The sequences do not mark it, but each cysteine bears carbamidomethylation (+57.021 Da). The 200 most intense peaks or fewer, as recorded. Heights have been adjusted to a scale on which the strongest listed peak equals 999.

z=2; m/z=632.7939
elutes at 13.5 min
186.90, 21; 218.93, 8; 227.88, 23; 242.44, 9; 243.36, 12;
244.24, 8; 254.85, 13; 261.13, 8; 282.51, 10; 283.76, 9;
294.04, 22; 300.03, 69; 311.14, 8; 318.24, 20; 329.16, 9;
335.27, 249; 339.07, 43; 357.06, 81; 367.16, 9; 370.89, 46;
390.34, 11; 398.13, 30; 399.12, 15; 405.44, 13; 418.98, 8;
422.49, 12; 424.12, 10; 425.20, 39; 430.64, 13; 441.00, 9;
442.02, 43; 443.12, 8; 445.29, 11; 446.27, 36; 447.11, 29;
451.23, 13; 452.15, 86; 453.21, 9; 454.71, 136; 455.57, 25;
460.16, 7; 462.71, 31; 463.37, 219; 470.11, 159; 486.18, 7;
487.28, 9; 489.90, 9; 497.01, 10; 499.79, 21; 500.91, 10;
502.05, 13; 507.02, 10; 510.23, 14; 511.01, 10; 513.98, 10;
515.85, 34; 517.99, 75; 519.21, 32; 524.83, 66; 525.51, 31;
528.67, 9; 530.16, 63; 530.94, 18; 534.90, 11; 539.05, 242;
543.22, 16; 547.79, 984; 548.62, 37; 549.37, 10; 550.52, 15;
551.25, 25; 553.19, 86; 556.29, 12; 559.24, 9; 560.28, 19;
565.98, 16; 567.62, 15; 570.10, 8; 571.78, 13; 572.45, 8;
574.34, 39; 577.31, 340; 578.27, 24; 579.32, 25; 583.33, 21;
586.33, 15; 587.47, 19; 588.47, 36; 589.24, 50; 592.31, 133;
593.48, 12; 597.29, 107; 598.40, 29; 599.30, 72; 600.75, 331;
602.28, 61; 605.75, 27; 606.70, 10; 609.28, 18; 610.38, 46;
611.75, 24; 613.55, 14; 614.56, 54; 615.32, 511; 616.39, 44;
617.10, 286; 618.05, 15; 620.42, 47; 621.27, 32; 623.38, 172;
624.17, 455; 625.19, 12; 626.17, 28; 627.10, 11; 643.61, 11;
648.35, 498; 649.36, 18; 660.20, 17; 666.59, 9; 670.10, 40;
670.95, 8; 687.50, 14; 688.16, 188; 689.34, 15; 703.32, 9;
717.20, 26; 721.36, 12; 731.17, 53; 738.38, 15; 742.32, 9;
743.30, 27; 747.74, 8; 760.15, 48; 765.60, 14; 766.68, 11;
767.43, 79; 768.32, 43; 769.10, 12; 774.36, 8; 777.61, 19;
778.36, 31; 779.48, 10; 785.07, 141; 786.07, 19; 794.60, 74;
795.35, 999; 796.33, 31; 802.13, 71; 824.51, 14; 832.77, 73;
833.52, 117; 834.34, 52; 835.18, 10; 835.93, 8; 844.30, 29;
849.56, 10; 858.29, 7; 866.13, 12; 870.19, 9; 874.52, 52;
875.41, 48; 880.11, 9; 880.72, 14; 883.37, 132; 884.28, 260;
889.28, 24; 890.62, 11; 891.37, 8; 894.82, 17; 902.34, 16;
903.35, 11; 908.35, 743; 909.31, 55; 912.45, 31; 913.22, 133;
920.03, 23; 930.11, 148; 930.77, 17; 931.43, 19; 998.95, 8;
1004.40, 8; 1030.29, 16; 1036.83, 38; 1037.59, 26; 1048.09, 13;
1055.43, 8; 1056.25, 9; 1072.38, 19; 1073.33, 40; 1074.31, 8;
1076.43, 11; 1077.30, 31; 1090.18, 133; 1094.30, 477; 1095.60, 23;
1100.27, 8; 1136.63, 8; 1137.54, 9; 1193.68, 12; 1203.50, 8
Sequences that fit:
1. AVGELM[Oxidation]ANQCR (0.99)
Calculated mass: 1263.5700 Da | Mass error: +2.6 ppm | Matched intensity: 56% | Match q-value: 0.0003 | From protein: DNA-directed RNA polymerase subunit beta (rpoB, B2UQY2) | Location: 387-397 | Organism: Akkermansia muciniphila
Fragment matches: 795.35: y6; 547.79: y9^2; 908.35: y7; 648.35: y5; 1094.30: y9; 624.17: parent-H2O^2; 577.31: y4; 617.10: b6; 335.27: y2; 463.37: y3; 688.16: b7; 470.11: b5; 930.11: b9; 454.71: y7^2; 1090.18: b10; 913.22: b9-NH3; 597.29: y10^2; 452.15: b5-H2O; 357.06: b4; 599.30: b6-H2O; 802.13: b8; 909.31: y7 iso1; 339.07: b4-H2O; 1073.33: b10-NH3; 912.45: b9-H2O; 1077.30: y9-NH3; 796.33: y6 iso1; 578.27: y4 iso1; 649.36: y5 iso1; 689.34: b7 iso1; 618.05: b6 iso1; 453.21: b5-H2O iso1; 1074.31: b10-NH3 iso1

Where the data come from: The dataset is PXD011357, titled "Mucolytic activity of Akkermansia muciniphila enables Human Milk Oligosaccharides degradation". Sample: Akkermansia muciniphila ATCC BAA-835. Sample conditions: strain: Muc T (ATCC BAA-835); material: cells; genotype: wild type; medium: basal medium with 0.5% purified mucin; time: 15 h. Proteolysis: trypsin. The instrument in this experiment was LTQ Orbitrap; ions were fragmented by CID. Fragment m/z values are accurate only to about 0.5.